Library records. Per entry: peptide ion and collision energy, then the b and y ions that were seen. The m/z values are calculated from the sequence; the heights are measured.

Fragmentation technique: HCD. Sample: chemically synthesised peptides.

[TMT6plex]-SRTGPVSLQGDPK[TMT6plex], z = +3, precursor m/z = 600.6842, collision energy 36
237.1679	9	y2++
317.2022	4	b1
364.7163	2	b5++
376.2757	11	y1
414.2505	4	b6++
443.7634	6	y6++
457.7665	14	b7++
473.3285	100	y2
514.3085	9	b8++
578.3378	20	b9++
585.3400	1	y9++
588.3555	4	y3
606.8485	5	b10++
645.3769	16	y4
664.3620	71	b11++
742.4252	1	y12++
773.4355	7	y5
827.4937	3	b6
886.5195	4	y6
914.5257	6	b7
973.5516	3	y7
1027.6097	4	b8
1155.6683	1	b9
1327.7419	10	y11

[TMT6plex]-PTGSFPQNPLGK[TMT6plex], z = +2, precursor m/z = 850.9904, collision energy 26
643.4340	67	y4
719.3926	100	b5
982.5883	100	y7
1058.5469	67	b8

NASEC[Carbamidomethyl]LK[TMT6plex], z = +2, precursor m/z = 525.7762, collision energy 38
186.0873	43	b2
273.1194	7	b3
376.2757	100	y1
489.3598	61	y2
649.3904	66	y3
778.4330	31	y4
865.4651	46	y5

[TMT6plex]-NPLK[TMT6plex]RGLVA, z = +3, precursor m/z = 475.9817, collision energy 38
189.1234	10	y2
344.2131	58	b1
441.2659	3	b2
456.3076	32	b4++
534.3581	3	b5++
541.8660	60	y8++
554.3500	100	b3
562.8688	3	b6++
619.4109	5	b7++
1082.7247	5	y8

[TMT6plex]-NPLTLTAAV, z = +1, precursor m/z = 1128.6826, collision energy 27
344.2131	57	b1
441.2659	6	b2
554.3500	41	b3
655.3976	62	b4
768.4817	83	b5
785.4767	30	y8
869.5294	84	b6
940.5665	90	b7
1011.6036	100	b8

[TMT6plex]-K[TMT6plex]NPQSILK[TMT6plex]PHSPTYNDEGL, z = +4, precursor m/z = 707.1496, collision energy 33
132.1019	42	y1
189.1234	55	y2
294.2177	6	b1++
318.1660	4	y3
351.2392	15	b2++
399.7655	1	b3++
433.1929	2	y4
463.7948	17	b4++
507.3109	15	b5++
533.0183	91	b8+++
547.2358	2	y5
563.8528	32	b6++
565.3693	5	b9+++
587.4281	4	b1
611.0555	100	b10+++
620.3949	13	b7++
640.0662	96	b11+++
672.4172	3	b12+++
701.4710	5	b2
706.0997	25	b13+++
760.4542	16	b14+++
798.4684	22	b15+++
799.0239	35	b8++
836.8108	51	b16+++
879.8250	16	b17+++
898.8322	9	b18+++
908.3996	3	y8
916.0797	6	b10++
959.5957	6	b11++
1126.6985	1	b6

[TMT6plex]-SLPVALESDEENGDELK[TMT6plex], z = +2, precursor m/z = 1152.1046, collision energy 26
317.2022	21	b1
376.2757	32	y1
430.2863	100	b2
489.3598	21	y2
618.4024	58	y3
626.4075	37	b4
697.4446	24	b5
733.4293	3	y4
790.4508	9	y5
810.5287	26	b6
904.4937	14	y6
937.4650	20	y15++
939.5712	30	b7
994.0071	5	y16++
1026.6033	3	b8
1033.5364	7	y7
1141.6302	24	b9
1162.5789	33	y8
1270.6729	7	b10
1277.6058	4	y9
1364.6379	15	y10
1399.7155	7	b11
1493.6804	8	y11
1513.7583	3	b12
1606.7645	4	y12
1677.8016	5	y13
1685.8068	8	b14
1873.9229	4	y15